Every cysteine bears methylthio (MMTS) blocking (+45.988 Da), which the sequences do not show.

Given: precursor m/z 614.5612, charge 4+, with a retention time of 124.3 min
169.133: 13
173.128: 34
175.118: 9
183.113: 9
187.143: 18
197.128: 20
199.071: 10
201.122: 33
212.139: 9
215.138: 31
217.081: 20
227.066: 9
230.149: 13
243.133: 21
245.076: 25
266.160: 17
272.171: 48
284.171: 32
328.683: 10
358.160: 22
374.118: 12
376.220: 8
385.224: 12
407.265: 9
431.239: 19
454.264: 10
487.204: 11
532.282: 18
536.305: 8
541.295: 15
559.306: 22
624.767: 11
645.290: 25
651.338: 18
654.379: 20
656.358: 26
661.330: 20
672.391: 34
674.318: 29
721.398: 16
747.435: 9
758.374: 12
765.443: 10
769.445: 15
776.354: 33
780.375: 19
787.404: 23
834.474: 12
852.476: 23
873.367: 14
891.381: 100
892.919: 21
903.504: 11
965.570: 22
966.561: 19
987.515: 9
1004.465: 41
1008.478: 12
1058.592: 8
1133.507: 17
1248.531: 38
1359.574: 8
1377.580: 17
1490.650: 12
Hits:
1. LSETKLPPVLEDEIDDETFHK: 0.99
Calculated mass: 2454.2166 Da | Precursor mass error: -0.4 ppm | Bonds covered: 15 of 20 | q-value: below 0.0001 | Precursor neutral mass: 2454.216 Da | Order taken from the database: L1-S2, E3-K5, P8-V9, H20-K21
Peaks accounted for: 169.133 [int(PV-CO)], 173.128 [a2], 183.113 [b2-H2O], 197.128 [int(PV)], 199.071 [int(SE-H2O)], 201.122 [b2], 212.139 [int(TK-H2O)], 215.138 [int(LE-CO)], 217.081 [int(SE)], 227.066 [int(ED-H2O)], 230.149 [int(TK)], 243.133 [int(LE)], 245.076 [int(ED)], 266.160 [y2-H2O], 284.171 [y2], 358.160 [int(LED)], 374.118 [int(EDE)], 376.220 [b7-H2O^2], 385.224 [b7^2], 407.265 [int(LPPV)], 431.239 [y3], 487.204 [int(LEDE)], 532.282 [y4], 536.305 [int(PPVLE)], 541.295 [b5-H2O], 559.306 [b5], 624.767 [y10^2], 654.379 [b6-H2O], 661.330 [y5], 672.391 [b6], 769.445 [b7], 776.354 [y6], 873.367 [y7-H2O], 891.381 [y7], 965.570 [b9], 1004.465 [y8], 1133.507 [y9], 1248.531 [y10], 1359.574 [y11-H2O], 1377.580 [y11], 1490.650 [y12]

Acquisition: Sample organism: Saccharomyces cerevisiae. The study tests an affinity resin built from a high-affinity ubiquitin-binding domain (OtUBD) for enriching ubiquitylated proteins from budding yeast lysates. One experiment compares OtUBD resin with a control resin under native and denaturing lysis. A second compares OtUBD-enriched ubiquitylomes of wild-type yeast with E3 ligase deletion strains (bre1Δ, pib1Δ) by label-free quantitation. Experimental condition: material: whole cell lysate, affinity pulldown eluate; medium: YPD; time: mid-exponential phase. The protease used was trypsin. MS instrument: Q Exactive.